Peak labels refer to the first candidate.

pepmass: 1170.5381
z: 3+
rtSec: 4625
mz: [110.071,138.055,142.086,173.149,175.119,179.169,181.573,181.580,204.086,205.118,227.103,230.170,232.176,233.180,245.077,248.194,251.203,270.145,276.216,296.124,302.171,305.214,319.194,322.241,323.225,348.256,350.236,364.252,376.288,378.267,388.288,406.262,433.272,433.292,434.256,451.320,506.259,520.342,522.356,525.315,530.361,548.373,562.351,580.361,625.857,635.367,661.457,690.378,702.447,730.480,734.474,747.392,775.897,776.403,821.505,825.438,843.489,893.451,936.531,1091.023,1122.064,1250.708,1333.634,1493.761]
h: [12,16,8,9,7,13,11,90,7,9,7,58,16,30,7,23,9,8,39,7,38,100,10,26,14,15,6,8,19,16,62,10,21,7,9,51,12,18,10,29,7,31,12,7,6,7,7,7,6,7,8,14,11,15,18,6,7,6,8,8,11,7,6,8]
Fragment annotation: y1 at 451.320, y2 at 522.356, y3++ at 319.194, y5 at 821.505, y6 at 936.531, y7++ at 525.315, cleaved tag at 305.214
Sequences that fit: {"[+304.2071]-S[+79.9663]PFQS[+79.9663]NPS[+79.9663]PEM[+15.9949]VS[+79.9663]K[+304.2071]LDLADAK[+304.2071]": 0.25}
Neutral mass: 3508.592 Da

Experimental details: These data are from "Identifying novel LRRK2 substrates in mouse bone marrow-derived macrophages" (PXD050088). The biological material was derived from Mus musculus. Experimental condition: material: bone marrow-derived macrophages. Protein cleavage by trypsin. Fragmentation was carried out by HCD, with Orbitrap Eclipse as the instrument.